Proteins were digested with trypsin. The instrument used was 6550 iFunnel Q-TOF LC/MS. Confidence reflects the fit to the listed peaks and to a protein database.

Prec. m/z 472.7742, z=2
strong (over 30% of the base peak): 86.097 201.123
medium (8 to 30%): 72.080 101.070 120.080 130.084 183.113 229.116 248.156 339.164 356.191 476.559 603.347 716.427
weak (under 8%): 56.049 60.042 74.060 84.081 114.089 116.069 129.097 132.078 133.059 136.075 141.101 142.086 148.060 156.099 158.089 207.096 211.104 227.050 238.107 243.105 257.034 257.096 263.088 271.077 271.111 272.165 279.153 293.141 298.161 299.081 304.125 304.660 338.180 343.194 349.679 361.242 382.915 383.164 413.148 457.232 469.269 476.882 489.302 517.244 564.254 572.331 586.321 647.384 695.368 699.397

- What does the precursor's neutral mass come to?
  943.534 Da = 2 × (m/z − 1.00728).

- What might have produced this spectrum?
  DILNQITK (firm, 98%)

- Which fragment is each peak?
  - imm. T, 74.060
- imm. K-NH3, 84.081
- imm. L/I, 86.097
- imm. Q, 101.070
- y1-NH3, 130.084
- a2, 201.123
- b2-H2O, 211.104
- b2, 229.116
- internal NQ, 243.105
- y2, 248.156
- internal QIT, 343.194
- internal LNQ, 356.191
- y3, 361.242
- y4, 489.302
- y5-NH3, 586.321
- y5, 603.347
- y6-NH3, 699.397
- y6, 716.427